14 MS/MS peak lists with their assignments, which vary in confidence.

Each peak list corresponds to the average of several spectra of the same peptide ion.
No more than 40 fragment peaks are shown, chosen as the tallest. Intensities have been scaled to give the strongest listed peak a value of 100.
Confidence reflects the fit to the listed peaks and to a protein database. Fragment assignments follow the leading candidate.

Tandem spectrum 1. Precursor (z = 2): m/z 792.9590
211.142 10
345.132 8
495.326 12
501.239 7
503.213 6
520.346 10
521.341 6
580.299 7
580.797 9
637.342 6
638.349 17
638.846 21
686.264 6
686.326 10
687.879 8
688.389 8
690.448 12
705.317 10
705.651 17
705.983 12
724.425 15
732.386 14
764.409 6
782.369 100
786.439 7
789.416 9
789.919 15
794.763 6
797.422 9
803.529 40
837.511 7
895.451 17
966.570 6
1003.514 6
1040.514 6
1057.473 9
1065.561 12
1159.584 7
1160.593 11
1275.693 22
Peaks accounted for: 501.24 (y5) | 782.37 (y8) | 895.45 (y9) | 1065.56 (y11) | 1275.69 (y13) | 638.35 (y13++) | 687.88 (y14++) | 211.14 (b2) | 520.35 (b5) | 690.45 (b7) | 803.53 (b8) | 521.34 (b5 isotope) | 638.85 (y13++ isotope) | 688.39 (y14++ isotope)
Matches:
1. PLVPLGLLPPSPN[Deamidated]GGR	0.90
Formula: C73H121N19O20

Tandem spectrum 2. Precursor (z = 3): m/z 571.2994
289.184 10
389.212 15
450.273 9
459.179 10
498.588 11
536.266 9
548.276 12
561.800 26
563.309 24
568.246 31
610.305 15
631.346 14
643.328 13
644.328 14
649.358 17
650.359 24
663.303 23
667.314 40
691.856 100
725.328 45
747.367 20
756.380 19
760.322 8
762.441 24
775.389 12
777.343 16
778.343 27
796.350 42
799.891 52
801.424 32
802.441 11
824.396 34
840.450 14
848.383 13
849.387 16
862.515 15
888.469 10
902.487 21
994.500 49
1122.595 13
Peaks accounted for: 450.27 (y3) | 610.31 (y4) | 725.33 (y5) | 824.40 (y6) | 994.50 (y8) | 1122.60 (y9) | 561.80 (y9++) | 643.33 (y10++) | 691.86 (y11++) | 756.38 (y12++) | 799.89 (y13++) | 775.39 (b7) | 888.47 (b8) | 747.37 (y12-H2O++) | 389.21 (PYK internal)
Matches:
1. LSEPYKGIVDC[Carbamidomethyl]FKR	0.99
Formula: C77H122N20O22S | Taxon: Zea mays

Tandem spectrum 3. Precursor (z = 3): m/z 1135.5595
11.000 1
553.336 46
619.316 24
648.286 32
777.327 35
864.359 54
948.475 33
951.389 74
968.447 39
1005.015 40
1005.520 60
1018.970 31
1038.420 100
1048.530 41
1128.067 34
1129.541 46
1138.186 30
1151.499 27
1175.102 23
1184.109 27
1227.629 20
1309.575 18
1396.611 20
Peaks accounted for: 648.29 (y6) | 777.33 (y7) | 864.36 (y8) | 951.39 (y9) | 1038.42 (y10) | 1151.50 (y11) | 1309.58 (y13) | 1396.61 (y14) | 968.45 (y19++) | 1018.97 (y20++) | 619.32 (b5) | 948.48 (b18++) | 1005.02 (b19++) | 1048.53 (b20++) | 1184.11 (b23++) | 1227.63 (b24++) | 1175.10 (b23-H2O++) | 1129.54 (precursor-H2O+++) | 1005.52 (b19++ isotope)
Matches:
1. LMFQVGGNATHLVTPSEIISGTLSSSENNDASK	0.90
Formula: C144H234N40O53S

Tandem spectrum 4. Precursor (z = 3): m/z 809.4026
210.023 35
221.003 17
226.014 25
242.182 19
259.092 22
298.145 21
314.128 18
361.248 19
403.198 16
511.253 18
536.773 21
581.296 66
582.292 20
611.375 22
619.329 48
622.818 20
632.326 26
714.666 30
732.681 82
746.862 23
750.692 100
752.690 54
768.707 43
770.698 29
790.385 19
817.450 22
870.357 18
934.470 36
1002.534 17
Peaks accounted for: 361.25 (y3) | 619.33 (y5) | 934.47 (y8) | 242.18 (b2) | 817.45 (b8) | 581.30 (b12++) | 746.86 (b15++) | 790.39 (b16++) | 536.77 (b11-H2O++) | 622.82 (b13-H2O++)
Matches:
1. LKKGGFADEGSATTESDIEETLK	0.90
Formula: C103H168N26O41 | Taxon: Zea mays

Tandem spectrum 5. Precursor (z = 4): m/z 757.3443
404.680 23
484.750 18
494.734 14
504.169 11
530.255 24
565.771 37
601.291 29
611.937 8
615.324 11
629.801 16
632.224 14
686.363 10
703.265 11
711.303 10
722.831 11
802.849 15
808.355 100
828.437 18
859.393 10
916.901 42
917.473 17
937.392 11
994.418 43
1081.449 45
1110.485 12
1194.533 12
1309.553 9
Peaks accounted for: 711.30 (y5) | 808.36 (y6) | 404.68 (y6++) | 937.39 (y7) | 994.42 (y8) | 1081.45 (y9) | 1194.53 (y10) | 1309.55 (y11) | 615.32 (b6) | 686.36 (b7) | 828.44 (b9) | 494.73 (b10++) | 530.26 (b11++) | 565.77 (b12++) | 601.29 (b13++) | 629.80 (b14++) | 722.83 (b16++) | 802.85 (b17++) | 859.39 (b18++) | 916.90 (b19++) | 504.17 (DC[Carbamidomethyl]LD internal)
Matches:
1. LHGHAVAAAC[Carbamidomethyl]AAAGADC[Carbamidomethyl]LDISGEPEFMER	0.99
Formula: C126H196N38O43S3

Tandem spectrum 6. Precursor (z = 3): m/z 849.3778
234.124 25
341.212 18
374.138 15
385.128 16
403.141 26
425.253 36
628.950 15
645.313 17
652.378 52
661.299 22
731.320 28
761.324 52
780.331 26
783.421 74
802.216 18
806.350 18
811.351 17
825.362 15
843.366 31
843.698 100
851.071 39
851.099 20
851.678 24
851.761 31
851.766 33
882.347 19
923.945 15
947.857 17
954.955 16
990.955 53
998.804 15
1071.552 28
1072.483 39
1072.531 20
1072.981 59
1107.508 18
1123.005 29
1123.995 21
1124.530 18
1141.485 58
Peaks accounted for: 425.25 (y3) | 652.38 (y5) | 783.42 (y6) | 990.96 (y16++) | 1072.48 (y17++) | 1123.01 (y18++) | 403.14 (b4) | 882.35 (b15++) | 947.86 (b16++) | 385.13 (b4-H2O) | 843.37 (precursor-H2O+++) | 843.70 (precursor-NH3+++) | 1072.98 (y17++ isotope)
Matches:
1. N[Deamidated]GETYN[Deamidated]GHLVNC[Carbamidomethyl]DTWMNIHLR	0.65
2. N[Deamidated]GETYNGHLVN[Deamidated]C[Carbamidomethyl]DTWMNIHLR	0.20

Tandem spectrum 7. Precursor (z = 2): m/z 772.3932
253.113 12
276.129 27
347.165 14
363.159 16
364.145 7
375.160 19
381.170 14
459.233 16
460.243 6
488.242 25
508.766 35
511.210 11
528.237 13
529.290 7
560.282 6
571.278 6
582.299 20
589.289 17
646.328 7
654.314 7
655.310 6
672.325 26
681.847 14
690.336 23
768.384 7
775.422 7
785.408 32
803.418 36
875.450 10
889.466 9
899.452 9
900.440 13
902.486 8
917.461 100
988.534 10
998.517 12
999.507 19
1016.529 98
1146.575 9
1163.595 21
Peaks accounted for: 253.11 (y2) | 381.17 (y3) | 528.24 (y4) | 375.16 (b3) | 488.24 (b4) | 589.29 (b5) | 690.34 (b6) | 803.42 (b7) | 917.46 (b8) | 1016.53 (b9) | 1163.60 (b10) | 363.16 (y3-H2O) | 364.15 (y3-NH3) | 511.21 (y4-NH3) | 571.28 (b5-H2O) | 672.33 (b6-H2O) | 785.41 (b7-H2O) | 899.45 (b8-H2O) | 900.44 (b8-NH3) | 998.52 (b9-H2O) | 999.51 (b9-NH3) | 1146.58 (b10-NH3) | 347.17 (a3) | 460.24 (a4) | 775.42 (a7) | 889.47 (a8) | 988.53 (a9) | 276.13 (FQ internal)
Matches:
1. NPYITTLNVFQAY	0.99
Formula: C73H106N16O21 | Taxon: Zea mays

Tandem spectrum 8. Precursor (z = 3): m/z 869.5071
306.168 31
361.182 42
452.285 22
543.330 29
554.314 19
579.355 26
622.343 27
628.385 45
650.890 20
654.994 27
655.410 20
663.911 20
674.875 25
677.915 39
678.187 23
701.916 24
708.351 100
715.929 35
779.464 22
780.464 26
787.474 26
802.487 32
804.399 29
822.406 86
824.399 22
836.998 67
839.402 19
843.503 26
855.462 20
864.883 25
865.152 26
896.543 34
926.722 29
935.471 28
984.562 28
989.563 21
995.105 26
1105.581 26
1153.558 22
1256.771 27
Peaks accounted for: 361.18 (y3) | 708.35 (y6) | 822.41 (y7) | 935.47 (y8) | 1105.58 (y10) | 655.41 (b7) | 896.54 (b10) | 628.39 (b13++) | 677.92 (b14++) | 804.40 (y7-H2O) | 779.46 (b9-H2O) | 780.46 (b9-NH3) | 984.56 (b20-H2O++)
Matches:
1. LKSGAVVAAVLFVVFGLLNSLFEGR	0.90
Formula: C124H200N30O31

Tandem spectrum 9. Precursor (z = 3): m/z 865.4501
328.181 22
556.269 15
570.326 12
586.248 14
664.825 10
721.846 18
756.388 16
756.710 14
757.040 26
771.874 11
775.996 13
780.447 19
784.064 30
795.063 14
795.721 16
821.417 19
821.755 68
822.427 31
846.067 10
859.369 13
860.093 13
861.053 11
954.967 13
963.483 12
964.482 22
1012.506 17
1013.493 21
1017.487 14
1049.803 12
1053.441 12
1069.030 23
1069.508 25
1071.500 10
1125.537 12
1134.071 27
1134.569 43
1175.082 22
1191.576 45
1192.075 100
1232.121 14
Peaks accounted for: 570.33 (y5) | 780.45 (y7) | 963.48 (y16++) | 1134.07 (y19++) | 756.39 (y19+++) | 1191.58 (y20++) | 328.18 (b3) | 556.27 (b5) | 1071.50 (b9) | 664.83 (b11++) | 1175.08 (b20++) | 954.97 (y16-NH3++) | 1125.54 (y19-NH3++) | 1232.12 (y21-H2O++) | 756.71 (y19+++ isotope) | 757.04 (y19+++ 2nd isotope) | 1134.57 (y19++ isotope) | 1192.08 (y20++ isotope)
Matches:
1. LVDPMLEC[Carbamidomethyl]LKEWDGKPLPININ	0.90
Formula: C117H188N28O34S2

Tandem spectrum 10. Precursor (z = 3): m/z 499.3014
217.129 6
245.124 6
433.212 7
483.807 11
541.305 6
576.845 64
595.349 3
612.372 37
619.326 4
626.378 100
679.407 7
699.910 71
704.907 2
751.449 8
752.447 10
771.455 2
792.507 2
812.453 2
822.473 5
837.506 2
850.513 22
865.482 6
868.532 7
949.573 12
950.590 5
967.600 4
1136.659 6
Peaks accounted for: 612.37 (y5) | 483.81 (y8++) | 576.85 (y9++) | 626.38 (y10++) | 699.91 (y11++) | 245.12 (b2) | 595.35 (y5-NH3) | 751.45 (y6-NH3) | 850.51 (y7-NH3) | 949.57 (y8-NH3) | 217.13 (a2) | 433.21 (FVW internal) | 950.59 (y8-NH3 isotope)
Matches:
1. PFVWVVRPNLIR	0.90
Formula: C73H114N20O14

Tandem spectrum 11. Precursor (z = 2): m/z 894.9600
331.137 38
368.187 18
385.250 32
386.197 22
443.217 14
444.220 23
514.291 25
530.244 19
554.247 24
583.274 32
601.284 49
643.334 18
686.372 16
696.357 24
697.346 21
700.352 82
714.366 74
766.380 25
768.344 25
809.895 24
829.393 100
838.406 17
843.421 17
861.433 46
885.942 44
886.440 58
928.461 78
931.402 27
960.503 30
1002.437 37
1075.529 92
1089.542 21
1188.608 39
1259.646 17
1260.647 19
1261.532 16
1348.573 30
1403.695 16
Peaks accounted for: 385.25 (y3) | 514.29 (y4) | 643.33 (y5) | 700.35 (y6) | 829.39 (y7) | 928.46 (y8) | 1075.53 (y9) | 1188.61 (y10) | 1259.65 (y11) | 1403.70 (y13) | 766.38 (y14++) | 809.90 (y15++) | 838.41 (y16++) | 386.20 (b4) | 443.22 (b5) | 530.24 (b6) | 601.28 (b7) | 714.37 (b8) | 861.43 (b9) | 960.50 (b10) | 1089.54 (b11) | 368.19 (b4-H2O) | 583.27 (b7-H2O) | 696.36 (b8-H2O) | 697.35 (b8-NH3) | 843.42 (b9-H2O) | 686.37 (a8) | 885.94 (precursor-H2O++) | 886.44 (precursor-NH3++) | 1260.65 (y11 isotope)
Matches:
1. LGSQGSALFVEGEEPIR	0.99
Formula: C78H125N21O27

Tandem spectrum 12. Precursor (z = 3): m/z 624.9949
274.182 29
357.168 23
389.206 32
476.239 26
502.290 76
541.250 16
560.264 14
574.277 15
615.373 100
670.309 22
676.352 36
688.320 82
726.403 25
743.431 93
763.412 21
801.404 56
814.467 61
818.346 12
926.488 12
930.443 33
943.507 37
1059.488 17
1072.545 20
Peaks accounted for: 274.18 (y2) | 389.21 (y3) | 502.29 (y4) | 615.37 (y5) | 743.43 (y6) | 814.47 (y7) | 943.51 (y8) | 1072.55 (y9) | 357.17 (b3) | 541.25 (b5) | 688.32 (b6) | 801.40 (b7) | 930.44 (b8) | 1059.49 (b9) | 726.40 (y6-NH3) | 926.49 (y8-NH3) | 670.31 (b6-H2O) | 574.28 (PSFLE internal)
Matches:
1. LQDPSFLEEAQLIDVR	0.99
Formula: C83H133N21O28

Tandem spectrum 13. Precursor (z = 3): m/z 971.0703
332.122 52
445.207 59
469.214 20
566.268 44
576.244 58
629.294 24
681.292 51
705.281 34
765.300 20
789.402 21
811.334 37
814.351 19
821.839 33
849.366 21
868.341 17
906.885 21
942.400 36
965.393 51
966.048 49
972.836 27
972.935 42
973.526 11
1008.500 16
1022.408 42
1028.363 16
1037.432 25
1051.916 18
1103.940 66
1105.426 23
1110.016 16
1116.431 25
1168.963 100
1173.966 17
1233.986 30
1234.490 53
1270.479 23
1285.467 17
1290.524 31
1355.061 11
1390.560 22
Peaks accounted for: 469.21 (y3) | 566.27 (y4) | 681.29 (y5) | 1285.47 (y10) | 942.40 (y15++) | 1022.41 (y16++) | 1103.94 (y17++) | 1233.99 (y19++) | 1290.52 (y20++) | 1355.06 (y21++) | 1390.56 (y22++) | 332.12 (b3) | 445.21 (b4) | 576.24 (b5) | 705.28 (b6) | 868.34 (b7) | 1028.36 (b8) | 1270.48 (b10) | 849.37 (b14++) | 906.89 (b15++) | 965.39 (precursor-NH3+++) | 1234.49 (y19++ isotope)
Matches:
1. MAELMEYC[Carbamidomethyl]ELLDKADEC[Carbamidomethyl]EDPYMR	0.99
Formula: C121H187N29O44S5

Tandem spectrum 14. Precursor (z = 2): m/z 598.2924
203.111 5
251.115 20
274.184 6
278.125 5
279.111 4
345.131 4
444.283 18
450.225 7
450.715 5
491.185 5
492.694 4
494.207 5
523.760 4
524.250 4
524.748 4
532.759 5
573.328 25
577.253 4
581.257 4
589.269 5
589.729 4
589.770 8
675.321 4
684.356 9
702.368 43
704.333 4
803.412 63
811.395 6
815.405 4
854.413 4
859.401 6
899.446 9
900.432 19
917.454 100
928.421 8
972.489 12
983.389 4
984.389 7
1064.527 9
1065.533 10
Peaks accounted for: 274.18 (y2) | 444.28 (y4) | 573.33 (y5) | 702.37 (y6) | 803.41 (y7) | 917.45 (y8) | 1064.53 (y9) | 532.76 (y9++) | 279.11 (b2) | 494.21 (b4) | 684.36 (y6-H2O) | 899.45 (y8-H2O) | 900.43 (y8-NH3) | 450.23 (y8-H2O++) | 450.72 (y8-NH3++) | 523.76 (y9-H2O++) | 524.25 (y9-NH3++) | 251.12 (a2) | 589.27 (precursor-H2O++) | 589.77 (precursor-NH3++) | 345.13 (NTE internal) | 524.75 (y9-NH3++ isotope) | 1065.53 (y9 isotope)
Matches:
1. MFNTEEAVVR	0.99
Formula: C51H82N14O17S

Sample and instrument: The sample was prepared from Zea mays. The peptide ions were fragmented by CID.